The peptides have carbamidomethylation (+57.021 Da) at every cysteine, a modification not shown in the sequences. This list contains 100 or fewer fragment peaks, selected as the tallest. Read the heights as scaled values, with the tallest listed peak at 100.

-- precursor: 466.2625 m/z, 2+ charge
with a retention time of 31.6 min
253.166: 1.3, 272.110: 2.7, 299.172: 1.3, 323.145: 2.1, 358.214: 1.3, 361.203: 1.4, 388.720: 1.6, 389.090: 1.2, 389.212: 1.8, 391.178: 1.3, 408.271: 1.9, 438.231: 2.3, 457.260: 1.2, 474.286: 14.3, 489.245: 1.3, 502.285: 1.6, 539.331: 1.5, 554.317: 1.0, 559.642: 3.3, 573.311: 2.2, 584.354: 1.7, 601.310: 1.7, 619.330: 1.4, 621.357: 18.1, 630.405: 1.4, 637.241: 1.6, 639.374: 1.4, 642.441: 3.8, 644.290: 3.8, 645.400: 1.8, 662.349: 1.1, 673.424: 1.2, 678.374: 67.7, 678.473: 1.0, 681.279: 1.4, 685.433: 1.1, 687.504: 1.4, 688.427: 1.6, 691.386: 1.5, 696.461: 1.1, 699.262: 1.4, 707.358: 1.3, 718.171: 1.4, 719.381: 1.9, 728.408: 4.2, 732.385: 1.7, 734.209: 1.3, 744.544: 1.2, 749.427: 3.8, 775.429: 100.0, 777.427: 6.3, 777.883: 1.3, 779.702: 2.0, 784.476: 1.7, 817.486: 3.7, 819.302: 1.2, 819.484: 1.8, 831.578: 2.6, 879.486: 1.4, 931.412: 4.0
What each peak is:
- 474.286: y3+ +WLR
- 621.357: y4+ +F
- 678.374: y5+ +G
- 775.429: y6+ +P
- 457.260: p-H2O++
- 391.178: int GFW
- 601.310: int PGFWL
Putative IDs:
1. GVPGFWLR | high
Formula: C46H66N12O9
Error: +3.1 ppm
Cleavages seen: 4 of 7
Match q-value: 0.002
Precursor neutral mass: 930.510 Da

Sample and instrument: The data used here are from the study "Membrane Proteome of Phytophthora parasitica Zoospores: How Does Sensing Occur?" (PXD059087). Source organism: Phytophthora nicotianae. Experimental condition: material: zoospore flagella membrane fraction; time: zoospore stage; medium: V8 liquid medium, then 2% water agar for 7 days, zoospores released in water; extract: membrane-enriched (Mem-PER), SDS-PAGE gel band in-gel tryptic digest. Digestion: trypsin. The instrument was timsTOF Pro.